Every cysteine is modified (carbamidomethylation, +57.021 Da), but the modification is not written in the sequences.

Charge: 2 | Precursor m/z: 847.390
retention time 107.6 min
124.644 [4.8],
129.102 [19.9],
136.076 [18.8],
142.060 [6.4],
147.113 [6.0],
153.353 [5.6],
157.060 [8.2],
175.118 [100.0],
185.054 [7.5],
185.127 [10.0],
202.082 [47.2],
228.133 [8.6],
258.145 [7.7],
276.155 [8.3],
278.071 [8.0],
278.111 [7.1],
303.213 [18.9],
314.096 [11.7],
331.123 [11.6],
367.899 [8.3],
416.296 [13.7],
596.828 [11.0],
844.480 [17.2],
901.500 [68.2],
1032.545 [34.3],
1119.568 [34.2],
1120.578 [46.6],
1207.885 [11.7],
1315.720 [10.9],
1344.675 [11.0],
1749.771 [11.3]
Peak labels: y1 (175.118), y2 (303.213), y3 (416.296), y6 (844.480), y7 (901.500), y8 (1032.545), y9 (1119.568), b2 (202.082), b3 (331.123), b2-NH3 (185.054), b3-NH3 (314.096), y9 M+1 (1120.578)
Match: SNEDQSMGNWQIKR picked at isotope +1
How sure: probable
Modifications: none; Chemical formula: C69H109N23O25S; Protein: Prelamin-A/C (LMNA, P02545); Location: 458-471; Species: Homo sapiens; Measured neutral mass: 1692.765 Da (M+1 peak); Order taken from the database: S1-N2, D4-Q5, N9-Q11

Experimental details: Species sampled: Homo sapiens. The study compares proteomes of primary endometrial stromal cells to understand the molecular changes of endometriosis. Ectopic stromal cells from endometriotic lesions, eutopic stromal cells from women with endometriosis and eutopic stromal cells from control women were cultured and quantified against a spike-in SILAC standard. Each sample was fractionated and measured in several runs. Sample details: method: SILAC spike-in standard, Q Exactive LC-MS/MS. The peptides come from proteins digested with trypsin. Peptides were fragmented with HCD.